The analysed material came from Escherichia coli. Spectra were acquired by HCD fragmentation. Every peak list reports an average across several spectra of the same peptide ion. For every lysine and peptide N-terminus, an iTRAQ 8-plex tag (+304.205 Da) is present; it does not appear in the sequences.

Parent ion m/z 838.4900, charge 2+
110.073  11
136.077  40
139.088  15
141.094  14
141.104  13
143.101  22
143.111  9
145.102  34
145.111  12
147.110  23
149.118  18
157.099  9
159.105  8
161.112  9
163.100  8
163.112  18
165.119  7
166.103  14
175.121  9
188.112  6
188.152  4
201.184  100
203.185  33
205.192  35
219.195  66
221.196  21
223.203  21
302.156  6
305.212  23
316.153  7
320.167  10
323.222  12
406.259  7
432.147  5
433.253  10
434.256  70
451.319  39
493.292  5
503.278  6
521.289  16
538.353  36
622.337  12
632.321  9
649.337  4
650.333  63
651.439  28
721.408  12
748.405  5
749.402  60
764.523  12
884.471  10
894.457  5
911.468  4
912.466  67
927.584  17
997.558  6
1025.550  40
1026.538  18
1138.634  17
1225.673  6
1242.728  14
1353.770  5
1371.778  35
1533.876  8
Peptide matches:
* ESEVYILSK, probability 0.99
Calculated monoisotopic mass: 1674.9654 Da | Explained intensity: 50%
Peaks accounted for:
mz,ion
136.077,immonium Y
305.212,whole tag
316.153,int(SEV)
406.259,a1
434.256,b1
451.319,y1
493.292,a2
503.278,b2-H2O
521.289,b2
538.353,y2
622.337,a3
632.321,b3-H2O
650.333,b3
651.439,y3
721.408,a4
749.402,b4
764.523,y4
884.471,a5
894.457,b5-H2O
912.466,b5
927.584,y5
997.558,a6
1025.550,b6
1026.538,b6 M+1
1138.634,b7
1225.673,b8
1242.728,y8